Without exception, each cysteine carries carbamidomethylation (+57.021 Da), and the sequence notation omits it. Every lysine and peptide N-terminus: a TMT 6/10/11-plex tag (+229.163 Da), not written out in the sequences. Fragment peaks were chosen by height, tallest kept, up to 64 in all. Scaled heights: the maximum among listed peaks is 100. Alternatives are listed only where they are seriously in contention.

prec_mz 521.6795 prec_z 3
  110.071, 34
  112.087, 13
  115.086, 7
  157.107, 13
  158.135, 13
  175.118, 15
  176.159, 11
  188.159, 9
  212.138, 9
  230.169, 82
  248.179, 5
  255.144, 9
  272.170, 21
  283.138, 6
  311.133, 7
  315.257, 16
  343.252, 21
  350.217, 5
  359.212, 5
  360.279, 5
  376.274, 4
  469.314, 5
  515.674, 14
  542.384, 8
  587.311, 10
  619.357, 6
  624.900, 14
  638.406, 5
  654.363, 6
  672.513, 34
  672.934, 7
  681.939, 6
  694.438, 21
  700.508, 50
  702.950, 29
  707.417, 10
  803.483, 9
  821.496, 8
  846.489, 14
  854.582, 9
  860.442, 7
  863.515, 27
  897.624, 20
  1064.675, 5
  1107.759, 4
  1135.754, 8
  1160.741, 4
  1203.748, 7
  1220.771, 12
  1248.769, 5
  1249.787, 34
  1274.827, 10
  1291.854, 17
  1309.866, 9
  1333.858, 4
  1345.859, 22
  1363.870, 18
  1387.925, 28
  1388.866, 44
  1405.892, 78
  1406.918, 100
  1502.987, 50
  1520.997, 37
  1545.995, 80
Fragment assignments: y1 = 175.118 | y2 = 272.170 | y5 = 638.406 | y8 = 863.515 | y9 = 1220.771 | b1 = 343.252 | b2 = 700.508 | b4 = 854.582 | b7 = 1135.754 | b8 = 1291.854 | y1-H2O = 157.107 | y2-NH3 = 255.144 | y8-NH3 = 846.489 | y9-NH3 = 1203.748 | b8-NH3 = 1274.827 | a1 = 315.257 | a2 = 672.513 | a7 = 1107.759 | prec-H2O+++ = 515.674 | immonium R-NH3 = 112.087 | tag ion = 230.169
Interpretation: LKPGAPLRPR
Estimated confidence: 0.99
Competing matches: none found
Explained intensity: 33% | Protein: Calponin-homology (CH) domain-containing protein (NEMVEDRAFT_v1g239614, A7RNL3) | Protein's organism: Nematostella vectensis | Residues whose order the peaks leave open: P3-G4, P6-L7

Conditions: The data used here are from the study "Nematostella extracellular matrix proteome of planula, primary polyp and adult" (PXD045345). Organism: Nematostella vectensis. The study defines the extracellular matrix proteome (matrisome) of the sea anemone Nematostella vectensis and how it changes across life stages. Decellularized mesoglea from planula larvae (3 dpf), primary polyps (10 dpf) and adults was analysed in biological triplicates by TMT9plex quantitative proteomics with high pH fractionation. Proteolysis: trypsin. Run on Q Exactive.